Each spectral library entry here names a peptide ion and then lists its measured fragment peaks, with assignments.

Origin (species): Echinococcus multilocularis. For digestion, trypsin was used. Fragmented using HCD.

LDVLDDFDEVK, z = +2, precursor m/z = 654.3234
110.07,"542"
120.08,"405" [Imm-F]
129.10,"1000" [y1-H2O]
130.09,"87" [y1-NH3]
136.08,"176"
147.11,"108" [y1]
157.13,"59"
159.11,"79"
169.10,"73"
175.12,"195"
183.11,"168"
185.17,"162"
187.11,"120"
201.12,"281" [a2]
213.16,"56"
215.10,"55"
215.14,"44"
229.12,"600" [b2]
233.13,"174"
233.16,"284"
245.08,"94"
246.18,"133" [y2]
261.13,"156"
261.16,"138"
263.10,"75"
282.18,"135"
302.65,"216"
328.19,"218" [b3]
330.18,"123"
344.14,"85" [internal LDD]
357.21,"102" [y3-H2O]
374.21,"63"
375.22,"91" [y3]
378.13,"72" [internal DDF]
390.21,"62"
392.14,"65" [internal FDE]
395.27,"73"
463.22,"60"
490.25,"76" [y4]
493.16,"56" [internal DDFD]
503.25,"62"
507.17,"47" [internal DFDE]
585.41,"68"
590.32,"110"
606.24,"53"
622.20,"99"
637.32,"151" [y5]
673.89,"47"
682.46,"522"
752.34,"158" [y6]
804.46,"139"
819.53,"127"
861.48,"322"
867.37,"331" [y7]
960.56,"55"
975.61,"54"
976.61,"58"
980.45,"260" [y8]
1047.59,"221"
1048.57,"83"
1079.52,"103" [y9]
1104.64,"54"
1194.55,"91" [y10]
1233.69,"65"
Reliability: confident

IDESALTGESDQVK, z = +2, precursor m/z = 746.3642
129.10,"124" [y1-H2O]
130.09,"72" [y1-NH3]
147.11,"114" [y1]
157.13,"53"
159.08,"56" [internal SA]
169.13,"69"
175.12,"55"
183.11,"86"
197.13,"60"
199.07,"56" [internal ES-H2O]
200.10,"149"
201.09,"88"
201.12,"264" [a2]
216.41,"231"
217.08,"110" [internal ES]
229.12,"599" [b2]
232.14,"89"
245.08,"262" [internal DE]
246.18,"73" [y2]
254.15,"81" [internal SAL-H2O]
270.11,"92" [internal ESA-H2O]
272.16,"65" [internal SAL]
288.12,"129" [internal ESA]
301.15,"120"
302.66,"116"
314.10,"198" [internal DES-H2O]
331.13,"84" [internal SDQ]
332.11,"188" [internal DES]
347.17,"65"
355.20,"78"
356.23,"66" [y3-H2O]
357.14,"57"
357.21,"138" [y3-NH3]
358.16,"151" [b3]
367.13,"58"
369.18,"118"
373.21,"88" [internal SALT]
374.24,"103" [y3]
385.13,"353"
403.15,"216" [internal DESA]
427.18,"65" [b4-H2O]
471.21,"73"
488.24,"69"
489.26,"107" [y4]
498.22,"120" [b5-H2O]
516.23,"177" [b5]
576.30,"247" [y5]
599.27,"52"
618.24,"70"
705.34,"105" [y6]
717.31,"67"
762.36,"753" [y7]
763.35,"220"
845.39,"71" [y8-H2O]
863.41,"1000" [y8]
958.48,"59" [y9-H2O]
976.49,"563" [y9]
1047.53,"275" [y10]
1077.48,"69"
1116.55,"55" [y11-H2O]
1134.56,"253" [y11]
1190.55,"102"
1263.60,"88" [y12]
1378.62,"96" [y13]
Reliability: confident

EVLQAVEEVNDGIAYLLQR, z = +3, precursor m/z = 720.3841
157.13,"33" [internal IA-CO]
171.11,"41" [internal AV]
175.12,"216" [y1]
183.11,"69"
185.13,"31" [internal IA]
200.10,"42" [internal QA]
201.12,"161" [a2]
207.11,"78" [internal AY-CO]
211.11,"40" [b2-H2O]
214.12,"33" [internal VN]
229.12,"163" [b2]
230.08,"102" [internal ND]
235.11,"78" [internal AY]
241.08,"25" [internal EE-H2O]
242.15,"156" [internal LQ]
249.16,"29"
259.09,"73" [internal EE]
268.14,"26"
272.17,"32"
286.15,"74" [y2-NH3]
287.10,"85" [internal NDG]
299.17,"31" [internal QAV]
300.16,"40" [internal AVE]
302.65,"114"
303.18,"116" [y2]
313.19,"52" [internal LQA]
324.19,"62" [b3-H2O]
329.14,"36" [internal VND]
340.15,"27" [internal VEE-H2O]
341.22,"53" [internal VLQ]
342.20,"35" [b3]
348.19,"59" [internal IAY]
358.16,"59" [internal VEE]
399.23,"68" [y3-NH3]
411.19,"36"
412.26,"32" [internal VLQA]
416.26,"223" [y3]
428.21,"34" [internal QAVE]
429.20,"39" [internal AVEE]
452.25,"74" [b4-H2O]
470.26,"43" [b4]
512.31,"35" [y4-NH3]
523.29,"140" [b5-H2O]
528.26,"27"
529.35,"283" [y4]
541.30,"115" [b5]
542.30,"33"
622.35,"43" [b6-H2O]
640.37,"93" [b6]
670.34,"29"
692.41,"453" [y5]
746.41,"24" [y6-NH3]
751.39,"24" [b7-H2O]
763.45,"1000" [y6]
769.41,"73" [b7]
876.53,"91" [y7]
877.52,"34"
880.44,"27" [b8-H2O]
898.45,"80" [b8]
933.55,"195" [y8]
997.52,"33" [b9]
1048.58,"86" [y9]
1162.62,"107" [y10]
1283.60,"38" [b12]
Reliability: confident

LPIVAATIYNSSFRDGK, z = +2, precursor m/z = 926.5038
129.10,"87" [y1-H2O]
147.11,"60" [y1]
159.09,"39"
183.11,"48"
183.15,"285" [a2]
201.12,"246"
211.14,"438" [b2]
241.08,"198"
243.10,"677"
259.09,"659"
302.63,"61"
307.14,"159"
309.14,"42"
310.21,"218"
312.15,"150"
312.19,"54"
324.23,"94" [b3]
330.17,"70"
344.15,"41"
372.14,"1000"
381.25,"62"
395.30,"43" [a4]
411.26,"43"
423.30,"50" [b4]
441.20,"45"
443.21,"57"
452.29,"50"
471.21,"278"
495.21,"50"
496.20,"45"
497.20,"67"
554.24,"59"
572.26,"207"
584.23,"41"
639.26,"61"
640.27,"67"
641.26,"84"
753.30,"71"
754.30,"116"
755.30,"186"
868.33,"77"
869.33,"125"
870.33,"179"
967.40,"60"
968.40,"133"
969.39,"241"
1067.46,"78"
1068.47,"140"
1073.50,"132" [y9]
1182.54,"39"
1186.58,"62" [y10]
1260.58,"41"
1261.59,"59"
1262.57,"56"
1277.61,"133"
1278.61,"329"
1279.60,"438"
1287.63,"83" [y11]
1358.67,"89" [y12]
1378.65,"38"
1379.65,"94"
1380.66,"157"
1429.70,"108" [y13]
1528.78,"60" [y14]
Reliability: confident

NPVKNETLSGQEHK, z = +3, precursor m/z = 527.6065
110.07,"279" [Imm-H]
127.09,"101"
129.10,"372" [y1-H2O]
130.09,"97" [y1-NH3]
145.10,"108"
147.11,"100" [y1]
155.08,"133"
156.08,"80"
169.13,"172"
173.09,"90"
175.12,"107"
184.11,"72" [a2]
185.09,"60"
186.09,"92" [internal GQ]
187.14,"106"
195.08,"145" [b2-NH3]
212.10,"149" [b2]
216.75,"152"
244.09,"92" [internal NE]
260.16,"86"
266.16,"198" [y2-H2O]
267.11,"82" [internal EH]
272.17,"204"
277.12,"58"
284.17,"324" [y2]
294.14,"180" [b3-NH3]
302.64,"98"
311.17,"139" [b3]
343.17,"150" [y6++]
351.19,"81"
366.17,"57"
375.18,"56"
395.20,"75" [y3-H2O]
409.23,"133"
413.22,"75" [y3]
422.24,"74" [b4-NH3]
425.18,"87"
489.59,"69" [y13+++]
511.23,"84"
519.32,"93"
536.28,"73" [b5-NH3]
538.27,"75"
539.22,"130"
547.31,"106"
557.24,"88"
598.29,"361" [y5]
609.31,"62"
635.82,"83" [y11++]
665.32,"85" [b6-NH3]
667.31,"155" [y6-H2O]
685.33,"1000" [y6]
710.36,"136"
765.39,"83" [b7-H2O]
766.38,"68" [b7-NH3]
783.40,"112" [b7]
798.41,"228" [y7]
805.37,"70"
839.40,"58"
896.43,"221"
899.45,"76" [y8]
967.46,"125"
968.45,"68"
1038.50,"63"
1142.56,"58" [y10]
Reliability: confident

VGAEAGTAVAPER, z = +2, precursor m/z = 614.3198
86.10,"69"
98.06,"115"
101.07,"124" [internal GA-CO]
102.06,"82" [Imm-E]
120.08,"73"
126.06,"132"
129.07,"234" [internal GA]
129.10,"241" [a2]
130.09,"68"
136.08,"459"
147.11,"96"
157.10,"504" [b2]
169.13,"186"
173.09,"113" [internal TA]
175.12,"341" [y1]
183.11,"176"
197.13,"113"
201.09,"264" [internal AE]
216.33,"86"
216.35,"248"
228.13,"326" [b3]
233.13,"339"
258.11,"218" [internal GAE]
261.12,"159"
272.12,"93" [internal AEA]
294.14,"92"
302.67,"125"
329.15,"156" [internal GAEA]
329.18,"79" [a4]
339.17,"104" [b4-H2O]
357.18,"140" [b4]
382.21,"67"
383.19,"74"
384.19,"190" [y3-NH3]
401.22,"320" [y3]
455.22,"83" [y4-NH3]
466.73,"136"
467.23,"329" [b6-H2O]
472.25,"387" [y4]
477.23,"75"
484.22,"85"
515.76,"208"
532.75,"275"
564.29,"142"
571.32,"292" [y5]
606.27,"67"
639.31,"79" [b8-H2O]
642.36,"337" [y6]
707.32,"143"
743.41,"212" [y7]
782.42,"90" [y8-H2O]
800.43,"1000" [y8]
836.41,"125"
853.46,"83" [y9-H2O]
870.38,"68"
871.47,"580" [y9]
933.46,"119"
967.44,"306"
982.49,"66" [y10-H2O]
1000.50,"180" [y10]
1001.52,"75"
1029.50,"59"
1030.51,"322"
1128.56,"77" [y12]
Reliability: confident